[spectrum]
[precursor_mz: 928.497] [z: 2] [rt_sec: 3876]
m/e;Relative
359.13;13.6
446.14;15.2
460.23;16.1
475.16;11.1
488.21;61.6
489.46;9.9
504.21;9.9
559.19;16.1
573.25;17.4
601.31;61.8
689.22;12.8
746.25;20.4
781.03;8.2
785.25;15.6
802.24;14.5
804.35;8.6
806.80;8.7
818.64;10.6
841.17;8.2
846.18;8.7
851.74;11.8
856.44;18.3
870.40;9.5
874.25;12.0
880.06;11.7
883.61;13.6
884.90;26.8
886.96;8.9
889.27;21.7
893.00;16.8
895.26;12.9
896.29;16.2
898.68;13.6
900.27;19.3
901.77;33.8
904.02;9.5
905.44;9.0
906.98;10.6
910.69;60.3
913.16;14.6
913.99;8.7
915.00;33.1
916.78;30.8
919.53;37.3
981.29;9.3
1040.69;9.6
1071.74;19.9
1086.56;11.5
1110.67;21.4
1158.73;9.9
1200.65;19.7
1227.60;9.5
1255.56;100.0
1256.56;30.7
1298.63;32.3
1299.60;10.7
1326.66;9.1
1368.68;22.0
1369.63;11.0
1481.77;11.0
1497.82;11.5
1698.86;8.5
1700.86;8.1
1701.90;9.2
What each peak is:
  359.13 b1
  460.23 a2
  488.21 b2
  504.21 y4
  573.25 a3
  601.31 b3
  746.25 y6
  785.25 b5
  919.53 precursor-H2O++
  1071.74 y9
  1110.67 b8
  1158.73 y10
  1255.56 y11
  1256.56 y11 13C
  1368.68 y12
  1369.63 y12 13C
  1481.77 b11
  1497.82 y13
Peptide call: [TMT6plex]-EELPSPVELEESLR (secure)
Modifications: a TMT 6/10/11-plex tag on the N-terminus | Monoisotopic mass: 1854.9778 Da | Intensity explained: 41% | Bonds covered: 8 of 13 | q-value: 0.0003 | Protein: Ras GTPase-activating-like protein IQGAP3 (IQGAP3, Q86VI3) | Position in protein: 50-63 | Protein's organism: Homo sapiens | Neutral mass: 1854.979 Da

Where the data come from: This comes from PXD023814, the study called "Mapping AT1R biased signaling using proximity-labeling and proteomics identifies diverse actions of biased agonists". Sample organism: Homo sapiens. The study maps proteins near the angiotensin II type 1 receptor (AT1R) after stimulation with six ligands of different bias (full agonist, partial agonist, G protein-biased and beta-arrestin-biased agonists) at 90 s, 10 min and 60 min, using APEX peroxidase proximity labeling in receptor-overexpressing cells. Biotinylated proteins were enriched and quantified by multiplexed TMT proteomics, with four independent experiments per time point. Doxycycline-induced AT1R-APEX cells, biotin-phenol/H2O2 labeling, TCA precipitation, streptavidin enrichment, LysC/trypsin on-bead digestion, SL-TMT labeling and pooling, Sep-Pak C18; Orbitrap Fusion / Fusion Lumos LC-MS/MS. Sample details: material: cells (streptavidin-enriched proximity-labeled proteins); genotype: doxycycline-inducible AT1R-APEX overexpression; extract: biotin-streptavidin enrichment; method: TMT multiplexed labeling, Orbitrap. Proteins were subjected to digestion with trypsin. Fragmentation by CID. Expect fragment mass errors of up to 0.5 m/z.